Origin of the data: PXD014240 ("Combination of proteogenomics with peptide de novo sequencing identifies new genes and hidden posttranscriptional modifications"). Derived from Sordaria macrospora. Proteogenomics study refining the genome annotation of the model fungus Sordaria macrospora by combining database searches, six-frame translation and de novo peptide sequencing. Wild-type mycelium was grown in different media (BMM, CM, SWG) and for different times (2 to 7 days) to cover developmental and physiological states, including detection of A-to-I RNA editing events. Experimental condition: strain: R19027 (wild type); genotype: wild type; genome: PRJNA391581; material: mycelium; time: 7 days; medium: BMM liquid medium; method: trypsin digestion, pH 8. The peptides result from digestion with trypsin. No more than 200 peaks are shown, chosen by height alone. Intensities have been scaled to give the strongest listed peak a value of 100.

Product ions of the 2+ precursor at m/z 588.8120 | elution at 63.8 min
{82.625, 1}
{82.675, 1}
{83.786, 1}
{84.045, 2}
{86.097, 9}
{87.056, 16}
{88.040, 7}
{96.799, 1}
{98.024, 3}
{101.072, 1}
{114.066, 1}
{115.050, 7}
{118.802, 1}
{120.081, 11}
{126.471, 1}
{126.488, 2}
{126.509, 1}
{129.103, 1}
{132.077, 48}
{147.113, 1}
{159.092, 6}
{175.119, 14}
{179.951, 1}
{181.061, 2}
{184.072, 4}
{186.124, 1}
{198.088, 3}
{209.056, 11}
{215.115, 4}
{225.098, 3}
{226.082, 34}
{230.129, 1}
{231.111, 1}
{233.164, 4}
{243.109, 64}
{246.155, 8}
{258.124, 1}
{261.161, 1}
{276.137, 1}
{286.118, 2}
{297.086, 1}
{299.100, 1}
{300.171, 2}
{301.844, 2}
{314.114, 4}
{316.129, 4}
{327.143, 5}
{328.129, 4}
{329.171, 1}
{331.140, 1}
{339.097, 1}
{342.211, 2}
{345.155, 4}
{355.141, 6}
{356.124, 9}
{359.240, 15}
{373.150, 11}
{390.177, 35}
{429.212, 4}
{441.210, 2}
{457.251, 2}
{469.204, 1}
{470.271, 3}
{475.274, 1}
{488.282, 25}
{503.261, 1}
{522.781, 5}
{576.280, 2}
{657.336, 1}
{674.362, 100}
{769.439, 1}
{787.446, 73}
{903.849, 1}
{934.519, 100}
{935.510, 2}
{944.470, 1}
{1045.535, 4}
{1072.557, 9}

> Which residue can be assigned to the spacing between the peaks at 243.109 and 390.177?
Gap of 147.068 observed, consistent with residue mass 147.068 for phenylalanine (F).

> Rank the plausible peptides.
NQFIWELAR
Estimated probability: 0.99
Not ruled out: -

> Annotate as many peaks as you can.
ion	m/z
y1	175.119
y2	246.155
y3	359.240
y4	488.282
y5	674.362
y6	787.446
y7	934.519
b2	243.109
b3	390.177
b4	503.261
y3-NH3	342.211
y4-H2O	470.271
y5-NH3	657.336
y5-NH3++	329.171
y6-H2O	769.439
y8-H2O++	522.781
b2-H2O	225.098
b2-NH3	226.082
b3-NH3	373.150
a1	87.056
a2	215.115
FI-CO internal	233.164
FI internal	261.161
QF internal	276.137
IW internal	300.171
WE internal	316.129
IWE internal	429.212
FIWE internal	576.280
imm. E-H2O	84.045
imm. L/I	86.097
imm. Q	101.072
imm. F	120.081
imm. W	159.092

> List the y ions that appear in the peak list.
y1, y2, y3, y4, y5, y6 and y7.

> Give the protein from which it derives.
Hemerythrin-like domain-containing protein (SMACR_07679, A0A8S8ZVJ3), residues 81 to 89.

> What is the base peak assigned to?
The peak at m/z 674.362 is assigned to y5, which represents the last 5 residues (WELAR), charge 1+.

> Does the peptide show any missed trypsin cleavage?
None were missed.